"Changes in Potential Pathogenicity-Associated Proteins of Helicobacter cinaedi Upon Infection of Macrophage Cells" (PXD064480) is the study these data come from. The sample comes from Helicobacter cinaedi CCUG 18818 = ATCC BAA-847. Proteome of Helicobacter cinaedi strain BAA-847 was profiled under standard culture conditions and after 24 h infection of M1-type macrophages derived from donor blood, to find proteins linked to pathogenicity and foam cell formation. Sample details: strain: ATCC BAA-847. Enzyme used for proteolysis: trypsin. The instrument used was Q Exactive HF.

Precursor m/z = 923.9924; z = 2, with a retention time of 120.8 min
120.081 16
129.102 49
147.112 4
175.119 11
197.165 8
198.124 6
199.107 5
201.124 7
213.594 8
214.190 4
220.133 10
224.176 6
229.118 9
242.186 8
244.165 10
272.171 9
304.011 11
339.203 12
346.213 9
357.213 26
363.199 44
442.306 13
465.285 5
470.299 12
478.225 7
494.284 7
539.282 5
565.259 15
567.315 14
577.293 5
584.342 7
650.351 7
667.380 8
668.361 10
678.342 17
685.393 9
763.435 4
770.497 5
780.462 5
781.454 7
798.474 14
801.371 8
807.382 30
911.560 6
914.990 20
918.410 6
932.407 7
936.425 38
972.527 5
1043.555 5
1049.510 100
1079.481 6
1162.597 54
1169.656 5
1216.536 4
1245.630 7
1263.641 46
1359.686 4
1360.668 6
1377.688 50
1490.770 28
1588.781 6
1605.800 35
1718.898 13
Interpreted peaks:
y1: 175.12
LS internal: 201.12
a2: 214.19
b2-H2O: 224.18
LD internal: 229.12
b2: 242.19
b3-H2O: 339.20
b3: 357.21
y3: 363.20
a4: 442.31
b4: 470.30
y4: 478.23
y5: 565.26
b5-NH3: 567.32
b5: 584.34
b6-H2O: 667.38
b6-NH3: 668.36
y6: 678.34
b6: 685.39
b7-H2O: 780.46
b7-NH3: 781.45
b7: 798.47
y7: 807.38
b8: 911.56
precursor-H2O^2: 914.99
y8-H2O: 918.41
y8: 936.43
y9: 1049.51
y10: 1162.60
b10: 1169.66
y11-H2O: 1245.63
y11: 1263.64
y12-H2O: 1359.69
y12-NH3: 1360.67
y12: 1377.69
y13: 1490.77
y14-NH3: 1588.78
y14: 1605.80
y15: 1718.90
Call: KLDLNTILEELSDSTR, probability 0.99
Calculated mass: 1845.9684 Da; Precursor mass error: +1.0 ppm; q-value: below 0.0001; Protein: Phosphoenolpyruvate carboxylase (ppc, A0AAI8QHA9); Position in protein: 439-454; Organism: Helicobacter cinaedi